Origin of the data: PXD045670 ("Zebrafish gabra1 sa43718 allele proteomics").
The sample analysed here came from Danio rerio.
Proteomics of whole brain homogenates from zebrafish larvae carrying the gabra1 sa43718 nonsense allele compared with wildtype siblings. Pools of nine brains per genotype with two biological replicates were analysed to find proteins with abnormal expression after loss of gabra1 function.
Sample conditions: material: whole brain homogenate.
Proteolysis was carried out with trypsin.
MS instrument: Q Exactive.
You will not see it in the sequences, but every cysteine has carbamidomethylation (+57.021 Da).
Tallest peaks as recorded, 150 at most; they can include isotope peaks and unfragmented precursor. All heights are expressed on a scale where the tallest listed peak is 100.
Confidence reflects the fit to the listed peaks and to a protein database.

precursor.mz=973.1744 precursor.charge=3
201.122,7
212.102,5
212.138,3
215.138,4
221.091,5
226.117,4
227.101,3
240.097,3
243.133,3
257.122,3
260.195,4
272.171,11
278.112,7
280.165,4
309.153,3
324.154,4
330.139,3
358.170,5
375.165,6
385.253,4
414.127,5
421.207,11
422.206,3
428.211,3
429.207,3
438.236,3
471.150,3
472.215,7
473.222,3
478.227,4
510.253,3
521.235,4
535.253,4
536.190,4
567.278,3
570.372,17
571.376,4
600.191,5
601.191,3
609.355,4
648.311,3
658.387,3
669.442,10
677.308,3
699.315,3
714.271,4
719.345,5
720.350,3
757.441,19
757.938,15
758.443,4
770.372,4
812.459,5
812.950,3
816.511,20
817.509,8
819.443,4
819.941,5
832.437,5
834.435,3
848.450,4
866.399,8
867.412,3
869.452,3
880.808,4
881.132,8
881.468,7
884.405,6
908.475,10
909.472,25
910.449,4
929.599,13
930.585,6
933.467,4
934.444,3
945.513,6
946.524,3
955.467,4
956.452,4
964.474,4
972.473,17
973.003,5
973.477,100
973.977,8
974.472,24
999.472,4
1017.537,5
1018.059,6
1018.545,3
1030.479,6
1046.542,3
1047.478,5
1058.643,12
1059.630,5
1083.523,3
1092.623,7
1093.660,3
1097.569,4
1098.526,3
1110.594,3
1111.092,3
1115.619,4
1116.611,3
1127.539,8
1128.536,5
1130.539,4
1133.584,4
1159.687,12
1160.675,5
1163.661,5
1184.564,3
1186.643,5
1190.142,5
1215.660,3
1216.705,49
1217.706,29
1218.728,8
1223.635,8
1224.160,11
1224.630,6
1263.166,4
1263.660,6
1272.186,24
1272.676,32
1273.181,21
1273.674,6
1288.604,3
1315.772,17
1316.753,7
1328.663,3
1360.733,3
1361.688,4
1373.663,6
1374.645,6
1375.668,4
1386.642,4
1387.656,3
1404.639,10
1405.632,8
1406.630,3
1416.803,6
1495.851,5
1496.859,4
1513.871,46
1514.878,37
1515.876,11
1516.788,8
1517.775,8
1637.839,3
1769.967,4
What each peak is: y2+ +PR at 272.171 | y3+ +I at 385.253 | y5+ +GK at 570.372 | y6+ +V at 669.442 | y7+ +F at 816.511 | y8+ +I at 929.599 | y9+ +E at 1058.643 | y10+ +T at 1159.687 | y11+ +G at 1216.705 | y12+ +V at 1315.772 | y12++ at 658.387 | y13+ +T at 1416.803 | y14+ +P at 1513.871 | y14++ at 757.441 | y17+ +GAQ at 1769.967 | y19++ +YT at 1017.537 | y21++ +SV at 1110.594 | y23++ +PE at 1223.635 | y24++ +P at 1272.186 | y25+++ +P at 880.808 | b2+ +YG at 221.091 | b3+ +G at 278.112 | b4+ +P at 375.165 | b5+ +P at 472.215 | b9+ at 884.405 | b10+ +Y at 1047.478 | b14+ at 1404.639 | y14-H2O+ at 1495.851 | y15-H2O++ at 812.459 | y15-NH3++ at 812.950 | y24-H2O++ at 1263.166 | b9-H2O+ at 866.399 | b14-H2O+ at 1386.642 | TV internal at 201.122 | GGP internal at 212.102 | EI-CO internal at 215.138 | QP internal at 226.117 | PE internal at 227.101 | EI internal at 243.133 | GAQ internal at 257.122 | GGPP internal at 309.153 | PPE internal at 324.154 | TGAQ internal at 358.170 | PPPE internal at 421.207 | PPESV internal at 510.253 | PPPE internal isotope at 422.206 | b5+ isotope at 473.222 | y5+ isotope at 571.376 | y14++ isotope at 757.938 | y14++ 2nd isotope at 758.443 | y7+ isotope at 817.509 | y21++ isotope at 1111.092 | y11+ isotope at 1217.706 | y24-H2O++ isotope at 1263.660 | b14-H2O+ isotope at 1387.656 | b14+ isotope at 1405.632 | b14+ 2nd isotope at 1406.630 | y14-H2O+ isotope at 1496.859 | y14+ isotope at 1514.878 | y14+ 2nd isotope at 1515.876
Match: YGGPPPESVYTGAQPTVGTEIFVGKIPR [0.99]
Molecular formula: C134H205N33O40 | Calculated monoisotopic mass: 2916.5022 Da | Precursor error: -0.3 ppm | Intensity explained: 48% | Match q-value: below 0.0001 | Neutral mass: 2916.501 Da | Order not shown by the fragments: Y1-G2, P6-E7, S8-V9, G12-Q14, G24-K25, P27-R28